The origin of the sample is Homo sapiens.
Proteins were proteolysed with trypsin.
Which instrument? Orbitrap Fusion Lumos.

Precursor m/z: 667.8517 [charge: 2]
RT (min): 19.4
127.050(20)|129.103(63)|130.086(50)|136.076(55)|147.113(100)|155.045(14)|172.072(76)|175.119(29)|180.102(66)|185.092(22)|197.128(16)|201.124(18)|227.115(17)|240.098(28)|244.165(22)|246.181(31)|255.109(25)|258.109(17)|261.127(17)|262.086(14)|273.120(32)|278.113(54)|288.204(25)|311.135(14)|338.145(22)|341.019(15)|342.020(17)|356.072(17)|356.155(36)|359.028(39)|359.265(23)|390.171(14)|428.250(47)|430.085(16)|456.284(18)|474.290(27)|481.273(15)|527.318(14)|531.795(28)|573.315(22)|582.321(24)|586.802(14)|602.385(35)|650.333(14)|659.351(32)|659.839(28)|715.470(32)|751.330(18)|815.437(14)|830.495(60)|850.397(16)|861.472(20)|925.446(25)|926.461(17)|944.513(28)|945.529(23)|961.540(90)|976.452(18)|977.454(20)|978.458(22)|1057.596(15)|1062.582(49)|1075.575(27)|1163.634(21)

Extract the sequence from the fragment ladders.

The precursor is at m/z 667.8517, its charge is 2+, and its neutral mass is 1333.689 Da.

Reading the y ions from the C-terminus, with water plus a proton (19.018) as the start:
y1 147.113: +128.095 = K
y2 246.181: +99.068 = V
y3 359.265: +113.084 = L/I
y4 474.290: +115.025 = D
y5 602.385: +128.095 = K
y6 715.470: +113.085 = L/I
y7 830.495: +115.025 = D
y8 961.540: +131.045 = M
y9 1062.582: +101.042 = T
y10 1163.634: +101.052 = T
From the end of the y ladder to the whole peptide (MH+): 171.06 = perhaps G + N (order unknown)

The b ions, taken from the N-terminus, build up from a proton (1.007):
b2 172.072: +171.065 = perhaps G + N (order unknown)
b3 273.120: +101.048 = T

So far the sequence reads [gap 171.065]TTMDLKDLVK, with masses in place of the unread parts. L is written for L/I.

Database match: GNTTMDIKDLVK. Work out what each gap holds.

- GN: calculated 171.064, observed 171.065
Its calculated mass is 1333.691 Da, and the precursor gives 1333.689.

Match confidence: almost certain
Peak annotations:
129.103 y1-H2O
130.086 y1-NH3
147.113 y1
155.045 b2-NH3
172.072 b2
246.181 y2
255.109 b3-H2O
273.120 b3
356.155 b4-H2O
359.265 y3
456.284 y4-H2O
474.290 y4
481.273 y8²⁺
531.795 y9²⁺
573.315 y10-H2O²⁺
582.321 y10²⁺
602.385 y5
715.470 y6
830.495 y7
944.513 y8-NH3
961.540 y8
1062.582 y9
1163.634 y10